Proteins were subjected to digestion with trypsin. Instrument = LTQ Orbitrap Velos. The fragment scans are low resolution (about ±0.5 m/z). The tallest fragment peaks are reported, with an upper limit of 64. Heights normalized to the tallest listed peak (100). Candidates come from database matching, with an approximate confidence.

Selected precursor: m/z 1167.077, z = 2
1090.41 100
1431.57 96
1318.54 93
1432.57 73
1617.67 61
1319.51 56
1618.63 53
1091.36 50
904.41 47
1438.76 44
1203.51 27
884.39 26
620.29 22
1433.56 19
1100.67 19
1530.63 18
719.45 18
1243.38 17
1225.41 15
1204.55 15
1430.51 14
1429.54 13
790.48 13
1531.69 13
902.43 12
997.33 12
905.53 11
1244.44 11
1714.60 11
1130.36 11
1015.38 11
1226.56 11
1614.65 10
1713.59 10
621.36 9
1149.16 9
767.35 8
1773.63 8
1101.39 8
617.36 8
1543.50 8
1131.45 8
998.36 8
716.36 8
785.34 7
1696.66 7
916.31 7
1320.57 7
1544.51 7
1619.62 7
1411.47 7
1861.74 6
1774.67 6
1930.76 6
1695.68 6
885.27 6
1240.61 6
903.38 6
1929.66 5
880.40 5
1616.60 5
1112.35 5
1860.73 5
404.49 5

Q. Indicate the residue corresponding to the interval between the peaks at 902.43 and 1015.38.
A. The gap equals 112.95 and corresponds to leucine or isoleucine (L/I), which has a residue mass of 113.08.

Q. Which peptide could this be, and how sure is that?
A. VEEDSGVSVIDIWNAVTDSIGK
Est. probability: 99%

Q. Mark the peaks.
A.
b6+: 617.36
y6+: 620.29
y6+ isotope: 621.36
y7+: 719.45
b8-H2O+: 785.34
y8+: 790.48
b9-H2O+: 884.39
b9-H2O+ isotope: 885.27
b9+: 902.43
b9+ isotope: 903.38
y9+: 904.41
y9+ isotope: 905.53
b10-H2O+: 997.33
b10-H2O+ isotope: 998.36
b10+: 1015.38
y10+: 1090.41
y10+ isotope: 1091.36
b11-H2O+: 1112.35
b11+: 1130.36
b11+ isotope: 1131.45
y11+: 1203.51
y11+ isotope: 1204.55
b12-H2O+: 1225.41
b12-H2O+ isotope: 1226.56
b12+: 1243.38
b12+ isotope: 1244.44
y12+: 1318.54
y12+ isotope: 1319.51
b13-H2O+: 1411.47
b13+: 1429.54
b13+ isotope: 1430.51
y13+: 1431.57
y13+ isotope: 1432.57
y14+: 1530.63
y14+ isotope: 1531.69
b14+: 1543.50
b14+ isotope: 1544.51
b15+: 1614.65
y15+: 1617.67
y15+ isotope: 1618.63
b16-H2O+: 1695.68
b16-NH3+: 1696.66
b16+: 1713.59
b16+ isotope: 1714.60
y17+: 1773.63
y17+ isotope: 1774.67
y18+: 1860.73
y18+ isotope: 1861.74
b18+: 1929.66
b18+ isotope: 1930.76

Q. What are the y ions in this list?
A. y6, y7, y8, y9, y10, y11, y12, y13, y14, y15, y17 and y18.

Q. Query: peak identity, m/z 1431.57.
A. Peak at m/z 1431.57, assigned y13+: the last 13 residues (IDIWNAVTDSIGK), charge 1+.

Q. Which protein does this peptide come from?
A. Uncharacterized protein (BEMITA_LOCUS12074, A0A9P0F9F7), residues 252 to 273.